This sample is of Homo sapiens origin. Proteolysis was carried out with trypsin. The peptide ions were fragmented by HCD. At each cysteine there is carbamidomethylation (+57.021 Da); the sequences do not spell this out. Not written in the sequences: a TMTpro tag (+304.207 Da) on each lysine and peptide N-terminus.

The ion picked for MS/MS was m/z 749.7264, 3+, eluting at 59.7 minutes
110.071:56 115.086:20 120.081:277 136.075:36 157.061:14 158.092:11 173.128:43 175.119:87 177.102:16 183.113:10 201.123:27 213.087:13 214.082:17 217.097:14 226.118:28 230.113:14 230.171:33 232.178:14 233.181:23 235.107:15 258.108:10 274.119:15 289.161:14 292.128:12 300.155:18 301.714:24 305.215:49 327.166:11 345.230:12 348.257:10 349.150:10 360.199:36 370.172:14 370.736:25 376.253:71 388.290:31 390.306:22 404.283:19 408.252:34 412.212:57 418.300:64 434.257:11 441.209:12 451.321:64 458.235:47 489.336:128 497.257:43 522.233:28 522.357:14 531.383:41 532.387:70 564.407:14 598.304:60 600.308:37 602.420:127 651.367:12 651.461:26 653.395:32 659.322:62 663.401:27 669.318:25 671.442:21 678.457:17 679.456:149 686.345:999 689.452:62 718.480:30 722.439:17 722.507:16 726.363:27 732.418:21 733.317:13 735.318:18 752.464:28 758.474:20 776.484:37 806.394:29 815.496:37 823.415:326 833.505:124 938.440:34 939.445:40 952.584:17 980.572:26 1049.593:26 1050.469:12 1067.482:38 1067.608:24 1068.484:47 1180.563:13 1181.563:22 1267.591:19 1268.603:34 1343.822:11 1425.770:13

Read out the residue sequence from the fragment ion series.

From precursor m/z 749.7264 and charge 3+, the neutral mass comes to 2246.157 Da.

We read the y series from the C-terminus, starting from water plus a proton (19.018):
y1 175.119: +156.101 = R
y2 289.161: +114.042 = N
y3 360.199: +71.038 = A
y4 497.257: +137.058 = H
y5 598.304: +101.047 = T
y6 726.363: +128.059 = Q
y7 823.415: +97.052 = P
y8 938.440: +115.025 = D
y9 1067.482: +129.042 = E
y10 1180.563: +113.081 = L/I
y11 1267.591: +87.028 = S
The whole peptide (MH+) lies 979.57 above the last y ion, matching unidentified residues

Reading the b ions from the N-terminus, with a proton (1.007) as the start:
b1 376.253: +375.246 = A with the terminal +304.21
b2 489.336: +113.083 = L/I
b3 602.420: +113.084 = L/I
b4 689.452: +87.032 = S
b5 776.484: +87.032 = S
b6 833.505: +57.021 = G
b7 980.572: +147.067 = F
b8 1067.608: +87.036 = S

The peptide assignment is ALLSSGFSLEDPQTHANR, for which the calculated mass is 2246.162 Da. These steps cannot tell L from I.

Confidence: secure
Peak labels: y1 175.12; y2 289.16; y3 360.20; y4 497.26; y5 598.30; y6 726.36; y7 823.42; y7^2+ 412.21; y8 938.44; y9 1067.48; y10 1180.56; y11 1267.59; b1 376.25; b2 489.34; b3 602.42; b4 689.45; b5 776.48; b6 833.51; b7 980.57; b8 1067.61; y1-17 158.09; y7-17 806.39; y9-17 1050.47; b4-18 671.44; b5-18 758.47; b6-18 815.50; b8-18 1049.59; a1 348.26; a7 952.58; LS-28 internal 173.13; LS-18 internal 183.11; LS internal 201.12; DP internal 213.09; FS-18 internal 217.10; PQ internal 226.12; QT internal 230.11; FS internal 235.11; SGF-18 internal 274.12; SGF internal 292.13; PQT internal 327.17; immonium H 110.07; immonium F 120.08; tag ion 305.22; y8 iso1 939.45; y9 iso1 1068.48